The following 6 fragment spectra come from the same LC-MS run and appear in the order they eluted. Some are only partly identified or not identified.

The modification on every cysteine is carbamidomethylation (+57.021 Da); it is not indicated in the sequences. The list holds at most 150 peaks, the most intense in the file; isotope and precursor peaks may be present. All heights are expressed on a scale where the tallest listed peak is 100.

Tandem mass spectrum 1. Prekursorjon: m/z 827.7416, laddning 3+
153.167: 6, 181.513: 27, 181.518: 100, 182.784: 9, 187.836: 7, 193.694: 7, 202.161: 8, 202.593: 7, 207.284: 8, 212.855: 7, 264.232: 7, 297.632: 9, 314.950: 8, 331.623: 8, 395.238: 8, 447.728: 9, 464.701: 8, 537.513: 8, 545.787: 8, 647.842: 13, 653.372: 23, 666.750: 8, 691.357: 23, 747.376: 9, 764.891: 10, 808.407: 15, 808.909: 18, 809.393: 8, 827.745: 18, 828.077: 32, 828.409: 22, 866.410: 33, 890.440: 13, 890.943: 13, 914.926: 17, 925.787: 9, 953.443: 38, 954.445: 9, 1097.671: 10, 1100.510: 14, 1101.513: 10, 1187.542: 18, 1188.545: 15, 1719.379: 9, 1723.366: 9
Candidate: TVRQPAPPSSSSVSFSGGSFSAGAGR
Match confidence: tentative, 60%
Fragment matches: b11-H2O 2+ = 545.79; b13 2+ = 647.84; b6 = 653.37; b14 2+ = 691.36; b15 2+ = 764.89; b16 2+ = 808.41; b16 2+ isotope = 808.91; y9 = 809.39; prec 3+ = 827.75; prec 3+ isotope = 828.08; prec 3+ 2nd isotope = 828.41; y10 = 866.41; y20 2+ = 914.93; y11 = 953.44; y11 isotope = 954.45; y12 = 1100.51; y12 isotope = 1101.51; y13 = 1187.54; y13 isotope = 1188.55

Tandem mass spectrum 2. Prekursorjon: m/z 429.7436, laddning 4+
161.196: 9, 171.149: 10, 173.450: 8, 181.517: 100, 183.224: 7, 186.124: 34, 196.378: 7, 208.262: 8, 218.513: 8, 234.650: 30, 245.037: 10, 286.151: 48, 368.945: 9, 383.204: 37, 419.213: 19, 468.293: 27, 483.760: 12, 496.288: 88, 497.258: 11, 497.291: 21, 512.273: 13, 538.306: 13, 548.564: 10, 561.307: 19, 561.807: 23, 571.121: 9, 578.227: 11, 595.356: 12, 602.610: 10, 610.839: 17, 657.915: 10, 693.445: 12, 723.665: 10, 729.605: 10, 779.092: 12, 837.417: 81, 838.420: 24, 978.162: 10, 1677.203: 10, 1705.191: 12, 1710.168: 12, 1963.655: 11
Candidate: REPIVVGKPSDFMLK
Match confidence: fairly confident, 90%
Formula: C78H130N20O21S; Monoisotopic mass: 1714.9440 Da; Backbone bonds with an ion: 6 of 14
Fragment matches: internal GK = 186.12; b2 = 286.15; b3 = 383.20; y7 2+ = 419.21; a4 = 468.29; b4 = 496.29; b4 isotope = 497.29; y4 = 538.31; y10 2+ = 561.31; y10 2+ isotope = 561.81; internal PSDFM = 578.23; b5 = 595.36; y11 2+ = 610.84; y7 = 837.42; y7 isotope = 838.42

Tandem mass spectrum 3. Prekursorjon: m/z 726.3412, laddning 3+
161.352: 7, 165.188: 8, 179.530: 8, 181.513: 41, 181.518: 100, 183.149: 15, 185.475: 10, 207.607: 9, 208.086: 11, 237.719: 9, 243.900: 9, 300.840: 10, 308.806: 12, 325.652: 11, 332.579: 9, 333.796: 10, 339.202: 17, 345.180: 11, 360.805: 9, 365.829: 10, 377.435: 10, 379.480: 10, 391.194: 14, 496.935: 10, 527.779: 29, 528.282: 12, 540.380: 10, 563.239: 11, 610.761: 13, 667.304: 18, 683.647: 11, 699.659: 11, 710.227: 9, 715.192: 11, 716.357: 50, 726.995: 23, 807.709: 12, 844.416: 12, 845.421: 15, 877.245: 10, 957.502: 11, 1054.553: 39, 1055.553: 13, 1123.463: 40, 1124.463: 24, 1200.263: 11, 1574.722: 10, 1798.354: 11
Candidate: DPAAHTCSPWPLQPLDESR
Match confidence: fairly confident, 90%
Formula: C94H141N27O31S; Monoisotopic mass: 2176.0008 Da; Backbone bonds with an ion: 5 of 18
Fragment matches: internal PLQ = 339.20; y3 = 391.19; y9 2+ = 527.78; y9 2+ isotope = 528.28; b11 2+ = 610.76; b12 2+ = 667.30; y6 = 716.36; y7 = 844.42; y8 = 957.50; y9 = 1054.55; y9 isotope = 1055.55; b10 = 1123.46; b10 isotope = 1124.46

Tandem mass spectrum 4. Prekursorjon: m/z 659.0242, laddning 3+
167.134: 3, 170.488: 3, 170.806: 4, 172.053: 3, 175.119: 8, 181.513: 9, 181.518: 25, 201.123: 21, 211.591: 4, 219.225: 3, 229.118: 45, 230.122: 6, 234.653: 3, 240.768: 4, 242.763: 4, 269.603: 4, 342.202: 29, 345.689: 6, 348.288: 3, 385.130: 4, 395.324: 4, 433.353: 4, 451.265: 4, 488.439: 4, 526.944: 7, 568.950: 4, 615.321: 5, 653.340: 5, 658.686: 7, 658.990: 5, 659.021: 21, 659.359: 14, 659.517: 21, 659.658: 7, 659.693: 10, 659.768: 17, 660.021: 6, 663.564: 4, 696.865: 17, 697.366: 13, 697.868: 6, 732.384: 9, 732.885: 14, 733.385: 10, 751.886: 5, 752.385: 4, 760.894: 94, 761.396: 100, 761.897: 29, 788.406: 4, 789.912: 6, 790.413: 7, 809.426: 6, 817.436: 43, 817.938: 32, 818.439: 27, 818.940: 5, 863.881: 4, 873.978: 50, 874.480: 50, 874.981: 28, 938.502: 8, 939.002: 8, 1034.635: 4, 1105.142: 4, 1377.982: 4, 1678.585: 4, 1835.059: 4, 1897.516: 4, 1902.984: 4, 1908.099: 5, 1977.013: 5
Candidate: VELLGAGLSNEGIDRLYR
Match confidence: fairly confident, 90%
Formula: C86H143N25O28; Monoisotopic mass: 1974.0534 Da; Backbone bonds with an ion: 8 of 17
Fragment matches: y1 = 175.12; a2 = 201.12; b2 = 229.12; b2 isotope = 230.12; b3 = 342.20; y3 = 451.27; prec 3+ = 659.02; prec 3+ isotope = 659.36; prec 3+ 2nd isotope = 659.69; y12 2+ = 696.87; y12 2+ isotope = 697.37; y12 2+ 2nd isotope = 697.87; y13 2+ = 732.38; y13 2+ isotope = 732.89; y13 2+ 2nd isotope = 733.39; y14-H2O 2+ = 751.89; y14-H2O 2+ isotope = 752.39; y14 2+ = 760.89; y14 2+ isotope = 761.40; y14 2+ 2nd isotope = 761.90; y15 2+ = 817.44; y15 2+ isotope = 817.94; y15 2+ 2nd isotope = 818.44; y15 2+ 3rd isotope = 818.94; y16 2+ = 873.98; y16 2+ isotope = 874.48; y16 2+ 2nd isotope = 874.98; y17 2+ = 938.50; y17 2+ isotope = 939.00

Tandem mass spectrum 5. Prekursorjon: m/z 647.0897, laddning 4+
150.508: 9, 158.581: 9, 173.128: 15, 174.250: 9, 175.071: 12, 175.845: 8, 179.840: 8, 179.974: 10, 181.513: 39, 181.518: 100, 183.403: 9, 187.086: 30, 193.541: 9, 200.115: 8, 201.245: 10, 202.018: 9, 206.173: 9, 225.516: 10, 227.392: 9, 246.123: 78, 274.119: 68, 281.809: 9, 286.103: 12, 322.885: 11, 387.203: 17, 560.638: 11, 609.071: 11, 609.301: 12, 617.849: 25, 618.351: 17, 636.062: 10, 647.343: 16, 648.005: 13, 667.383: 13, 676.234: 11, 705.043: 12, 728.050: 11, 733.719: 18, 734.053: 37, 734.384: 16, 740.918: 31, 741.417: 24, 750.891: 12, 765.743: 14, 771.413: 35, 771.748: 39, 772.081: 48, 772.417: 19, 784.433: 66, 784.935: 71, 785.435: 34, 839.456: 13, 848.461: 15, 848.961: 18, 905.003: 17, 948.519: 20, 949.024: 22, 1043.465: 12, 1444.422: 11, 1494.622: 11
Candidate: SWLSSESLQSFVSQHTHSIIALK
Match confidence: fairly confident, 90%
Formula: C116H181N31O36; Monoisotopic mass: 2584.3286 Da; Backbone bonds with an ion: 9 of 22
Fragment matches: internal SS = 175.07; a2 = 246.12; b2 = 274.12; b3 = 387.20; y11 2+ = 617.85; y11 2+ isotope = 618.35; y12 2+ = 667.38; y20 3+ = 733.72; y20 3+ isotope = 734.05; y20 3+ 2nd isotope = 734.38; y13 2+ = 740.92; y13 2+ isotope = 741.42; y21 3+ = 771.41; y21 3+ isotope = 771.75; y21 3+ 2nd isotope = 772.08; y21 3+ 3rd isotope = 772.42; y14 2+ = 784.43; y14 2+ isotope = 784.94; y14 2+ 2nd isotope = 785.44; y15-H2O 2+ = 839.46; y15 2+ = 848.46; y15 2+ isotope = 848.96; y16 2+ = 905.00; y17 2+ = 948.52; y17 2+ isotope = 949.02

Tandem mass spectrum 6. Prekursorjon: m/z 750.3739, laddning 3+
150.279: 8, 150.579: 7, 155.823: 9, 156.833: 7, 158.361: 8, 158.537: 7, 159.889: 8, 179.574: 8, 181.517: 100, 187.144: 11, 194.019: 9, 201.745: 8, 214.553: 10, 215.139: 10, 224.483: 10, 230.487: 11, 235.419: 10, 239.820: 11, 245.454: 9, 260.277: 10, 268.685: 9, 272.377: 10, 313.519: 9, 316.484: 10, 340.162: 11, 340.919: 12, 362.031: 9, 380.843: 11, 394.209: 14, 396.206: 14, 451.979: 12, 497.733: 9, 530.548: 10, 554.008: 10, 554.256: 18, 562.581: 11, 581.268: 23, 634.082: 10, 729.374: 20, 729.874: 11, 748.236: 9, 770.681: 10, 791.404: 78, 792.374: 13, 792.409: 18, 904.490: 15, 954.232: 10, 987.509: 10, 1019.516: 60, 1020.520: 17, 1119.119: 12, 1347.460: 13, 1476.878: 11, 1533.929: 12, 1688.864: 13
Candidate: TLFDSVEPQNVDLPLGFSDR
Match confidence: fairly confident, 90%
Formula: C100H153N25O34; Monoisotopic mass: 2248.1012 Da; Backbone bonds with an ion: 6 of 19
Fragment matches: a2 = 187.14; b2 = 215.14; internal PQN = 340.16; y7 2+ = 396.21; internal PQNVD = 554.26; y5 = 581.27; y13 2+ = 729.37; y13 2+ isotope = 729.87; y7 = 791.40; b7 = 792.37; y7 isotope = 792.41; y8 = 904.49; y9 = 1019.52; y9 isotope = 1020.52

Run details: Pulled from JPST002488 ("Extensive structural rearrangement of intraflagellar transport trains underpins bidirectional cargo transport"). The sample derives from Chlamydomonas reinhardtii. The study determines the structure of retrograde intraflagellar transport trains in Chlamydomonas cilia using cryo-electron tomography and in situ cross-linking mass spectrometry. Cilia from a temperature-sensitive dynein-2 mutant, shifted to the restrictive temperature to enrich retrograde trains, were cross-linked with DSSO during deciliation. Size-exclusion fractions of the digest were analysed by LC-MS in two independent preparations. Deciliated cilia cross-linked in situ with 1 mM DSSO, acetone precipitated, reduced, alkylated, digested with trypsin/LysC, C18 desalted, fractionated by Superdex 30 size exclusion chromatography; Orbitrap Eclipse LC-MS with FAIMS at several compensation voltages. Conditions of this sample: strain: CC-4422 (dhc1b-3, mt+); genotype: dhc1b-3 temperature-sensitive dynein-2 heavy chain mutant; material: cilia; treatment: 34 °C for 10 hours, in situ DSSO cross-linking; medium: Tris-acetate-phosphate (TAP); extract: DSSO cross-linked peptides, size exclusion chromatography fraction; fraction: SEC C4. Digested with trypsin. MS used: Orbitrap Eclipse.